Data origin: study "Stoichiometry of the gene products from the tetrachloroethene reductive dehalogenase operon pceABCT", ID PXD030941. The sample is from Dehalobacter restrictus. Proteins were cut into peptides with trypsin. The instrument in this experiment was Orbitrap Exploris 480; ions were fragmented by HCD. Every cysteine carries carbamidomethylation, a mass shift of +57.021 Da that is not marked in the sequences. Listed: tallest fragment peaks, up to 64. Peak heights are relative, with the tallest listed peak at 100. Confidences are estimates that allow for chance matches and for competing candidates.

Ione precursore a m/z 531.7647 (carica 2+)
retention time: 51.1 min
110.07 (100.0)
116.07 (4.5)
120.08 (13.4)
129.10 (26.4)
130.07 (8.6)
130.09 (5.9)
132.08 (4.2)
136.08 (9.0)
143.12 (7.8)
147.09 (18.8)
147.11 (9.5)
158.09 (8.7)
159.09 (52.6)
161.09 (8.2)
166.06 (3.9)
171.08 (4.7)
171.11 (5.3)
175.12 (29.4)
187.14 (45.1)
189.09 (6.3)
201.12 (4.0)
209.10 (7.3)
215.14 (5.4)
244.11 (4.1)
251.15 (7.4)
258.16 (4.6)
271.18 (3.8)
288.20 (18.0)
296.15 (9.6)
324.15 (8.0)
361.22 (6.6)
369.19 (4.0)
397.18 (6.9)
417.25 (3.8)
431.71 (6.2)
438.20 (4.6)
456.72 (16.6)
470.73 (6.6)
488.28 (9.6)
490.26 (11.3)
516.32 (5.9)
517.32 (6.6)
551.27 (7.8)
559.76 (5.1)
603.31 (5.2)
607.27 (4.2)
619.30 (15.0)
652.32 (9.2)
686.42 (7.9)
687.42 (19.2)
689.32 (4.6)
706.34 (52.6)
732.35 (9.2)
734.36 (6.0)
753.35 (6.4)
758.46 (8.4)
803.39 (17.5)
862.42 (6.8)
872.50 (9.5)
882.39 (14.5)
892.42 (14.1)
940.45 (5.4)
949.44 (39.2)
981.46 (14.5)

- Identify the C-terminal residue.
  R, that is, arginine.

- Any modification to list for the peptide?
  Modifications to report: none.

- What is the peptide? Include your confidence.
  * LGWSEESVR (99%)

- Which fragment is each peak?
  143.12 [a_2]; 158.09 [y_1-NH3]; 159.09 [imm W]; 171.11 [b_2]; 175.12 [y_1]; 361.22 [y_3]; 438.20 [y_7-NH3^2]; 490.26 [y_4]; 619.30 [y_5]; 706.34 [y_6]; 892.42 [y_7]; 949.44 [y_8]

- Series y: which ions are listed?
  y1, y3, y4, y5, y6, y7 and y8.